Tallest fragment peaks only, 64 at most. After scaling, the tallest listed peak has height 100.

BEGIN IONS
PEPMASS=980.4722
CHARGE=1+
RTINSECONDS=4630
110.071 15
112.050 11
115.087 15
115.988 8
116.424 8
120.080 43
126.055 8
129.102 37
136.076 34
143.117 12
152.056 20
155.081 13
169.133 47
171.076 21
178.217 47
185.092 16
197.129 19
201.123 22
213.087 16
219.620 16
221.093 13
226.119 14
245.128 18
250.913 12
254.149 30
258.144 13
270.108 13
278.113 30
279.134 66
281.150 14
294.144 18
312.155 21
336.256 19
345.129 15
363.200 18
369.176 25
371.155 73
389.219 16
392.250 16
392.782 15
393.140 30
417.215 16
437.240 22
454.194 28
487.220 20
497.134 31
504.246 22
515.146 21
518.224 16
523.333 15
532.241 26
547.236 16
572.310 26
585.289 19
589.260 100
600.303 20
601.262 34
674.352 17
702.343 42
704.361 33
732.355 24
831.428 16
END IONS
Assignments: [(136.08, "Imm-Y"), (185.09, "a2"), (213.09, "b2"), (254.15, "int PVG"), (278.11, "int GYG"), (279.13, "y2"), (312.16, "b3"), (369.18, "b4"), (417.22, "int PVGY"), (504.25, "a5"), (532.24, "b5"), (589.26, "b6"), (674.35, "a7"), (702.34, "b7")]
Peptide call: DPVGYGIPY [high]
Modifications: none; Precursor mass error: -0.2 ppm; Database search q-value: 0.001; From protein: Protein HID1 (HID1, Q8IV36); Position in protein: 260-268; Taxon: Homo sapiens; Precursor neutral mass: 979.465 Da; Order taken from the database: D1-P2, P8-Y9

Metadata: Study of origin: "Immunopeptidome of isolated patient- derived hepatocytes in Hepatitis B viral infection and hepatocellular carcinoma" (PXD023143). The sample originates from Homo sapiens. Sample details: extract: HLA-I bound peptides (immunoprecipitation). These peptides were analyzed without prior protease digestion. Data were collected with HCD fragmentation on Orbitrap Fusion Lumos.